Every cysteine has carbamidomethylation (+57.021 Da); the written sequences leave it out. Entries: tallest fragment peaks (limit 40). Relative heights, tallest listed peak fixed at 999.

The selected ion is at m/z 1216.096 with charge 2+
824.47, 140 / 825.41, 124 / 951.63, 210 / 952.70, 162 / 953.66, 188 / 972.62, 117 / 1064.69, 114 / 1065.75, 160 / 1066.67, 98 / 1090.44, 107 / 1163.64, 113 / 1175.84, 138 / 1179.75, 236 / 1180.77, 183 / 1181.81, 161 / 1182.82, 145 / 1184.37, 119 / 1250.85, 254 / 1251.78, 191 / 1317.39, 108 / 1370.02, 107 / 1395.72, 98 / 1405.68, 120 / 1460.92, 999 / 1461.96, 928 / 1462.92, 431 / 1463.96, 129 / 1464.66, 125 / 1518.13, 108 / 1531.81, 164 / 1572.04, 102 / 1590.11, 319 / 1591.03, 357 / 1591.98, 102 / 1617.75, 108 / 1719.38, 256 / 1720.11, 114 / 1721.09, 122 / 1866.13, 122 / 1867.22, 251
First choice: FTM[Oxidation]GLFEEPLADLSFANQLGSK
Chance of being right: 90%
Mods: oxidation on M3 | Elemental formula: C110H167N25O35S | Cleavages seen: 7 of 21 | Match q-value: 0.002 | Order taken from the database: F1-L5, F6-E7, P9-L10, S14-K22
Peak assignments: y14 1460.92, y14 iso1 1461.96, y15 iso1 1591.03, y15 1590.11, y12 1250.85, y11 1179.75, y9 951.63, y12 iso1 1251.78, b8-H2O 953.66, y11 iso1 1180.77, y9 iso1 952.70, b7-H2O 824.47, y17 1866.13, y10 1064.69, b10-H2O 1163.64, y15-H2O 1572.04

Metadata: The sample was taken from Arabidopsis thaliana. The peptides result from digestion with trypsin. These spectra were measured on LTQ Orbitrap Velos. Fragment m/z values are accurate only to about 0.5.